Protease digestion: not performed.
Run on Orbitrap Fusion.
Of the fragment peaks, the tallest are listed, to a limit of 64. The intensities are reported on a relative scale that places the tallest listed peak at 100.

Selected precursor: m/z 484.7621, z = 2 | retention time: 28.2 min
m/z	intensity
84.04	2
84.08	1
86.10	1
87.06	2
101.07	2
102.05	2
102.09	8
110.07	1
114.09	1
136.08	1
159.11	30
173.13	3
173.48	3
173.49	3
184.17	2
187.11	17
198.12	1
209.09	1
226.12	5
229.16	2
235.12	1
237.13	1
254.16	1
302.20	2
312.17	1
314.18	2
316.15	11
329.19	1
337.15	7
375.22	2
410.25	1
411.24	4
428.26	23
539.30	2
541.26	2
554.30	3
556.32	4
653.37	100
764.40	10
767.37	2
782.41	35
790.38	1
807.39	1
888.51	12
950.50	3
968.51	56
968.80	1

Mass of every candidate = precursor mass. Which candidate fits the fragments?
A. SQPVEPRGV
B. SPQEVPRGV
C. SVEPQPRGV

Candidate C, SVEPQPRGV. How many b and y ions does each candidate match? 2 for A, 2 for B and 7 for C.

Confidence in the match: almost certain
What each peak is:
| m/z | ion |
|---|---|
| 653.37 | y6 |
| 968.51 | p |
| 782.41 | y7 |
| 159.11 | a2 |
| 428.26 | y4 |
| 187.11 | b2 |
| 316.15 | b3 |
| 764.40 | y7-H2O |
| 226.12 | int. PQ |
| 556.32 | y5 |
| 411.24 | y4-NH3 |
| 102.05 | E immonium |
| 314.18 | y3-NH3 |
| 84.04 | E-H2O immonium |
| 539.30 | y5-NH3 |
| 541.26 | b5 |
| 101.07 | Q immonium |
| 254.16 | int. PR |
| 198.12 | int. PQ-CO |
| 410.25 | y4-H2O |